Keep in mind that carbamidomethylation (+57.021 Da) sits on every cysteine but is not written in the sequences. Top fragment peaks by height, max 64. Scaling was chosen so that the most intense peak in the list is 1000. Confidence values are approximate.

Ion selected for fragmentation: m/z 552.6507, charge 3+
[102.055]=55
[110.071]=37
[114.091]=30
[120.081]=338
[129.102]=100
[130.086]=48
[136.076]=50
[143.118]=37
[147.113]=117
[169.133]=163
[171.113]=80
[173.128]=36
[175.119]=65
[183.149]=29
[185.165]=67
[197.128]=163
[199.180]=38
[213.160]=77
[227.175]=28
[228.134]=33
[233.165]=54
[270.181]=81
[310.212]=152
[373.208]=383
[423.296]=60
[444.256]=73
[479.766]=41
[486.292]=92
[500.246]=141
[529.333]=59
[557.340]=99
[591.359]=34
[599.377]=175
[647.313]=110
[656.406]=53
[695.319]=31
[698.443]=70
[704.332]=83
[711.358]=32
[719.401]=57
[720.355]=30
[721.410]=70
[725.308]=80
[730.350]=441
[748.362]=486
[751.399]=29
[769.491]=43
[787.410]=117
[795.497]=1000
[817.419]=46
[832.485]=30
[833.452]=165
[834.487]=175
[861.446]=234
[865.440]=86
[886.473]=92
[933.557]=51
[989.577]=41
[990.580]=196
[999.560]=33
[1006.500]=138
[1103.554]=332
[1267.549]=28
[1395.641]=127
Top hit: RLDDFTIPVILPEK
Certainty: 99%
Calculated mass: 1654.9294 Da; Intensity explained: 62%; Bond coverage: 9 of 13; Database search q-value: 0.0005
What each peak is:
y7 795.497
b6 748.362
b6-H2O 730.350
y3 373.208
imm(F) 120.081
b7 861.446
y5 599.377
a7 833.452
internal PV-CO 169.133
internal PV 197.128
internal IPV 310.212
b4 500.246
y1 147.113
b5 647.313
y1-H2O 129.102
y4 486.292
internal VI 213.160
y6 698.443
internal VI-CO 185.165
internal IPVI 423.296
imm(E) 102.055
y1-NH3 130.086
internal IL-CO 199.180
internal IL 227.175

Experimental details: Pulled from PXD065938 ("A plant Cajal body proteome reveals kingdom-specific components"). The sample analysed here came from Nicotiana benthamiana. Conditions of this sample: material: leaf nuclear fractions and isolated Cajal bodies; extract: fluorescence-activated sorted nuclei and particles, crosslink reversed; method: label-free, Orbitrap Exploris 480, top20 HCD; pooled peak list. Peptides were produced with trypsin as the protease. The peak lists were processed by MaxQuant, which moves fragments of known charge to their 1+ m/z.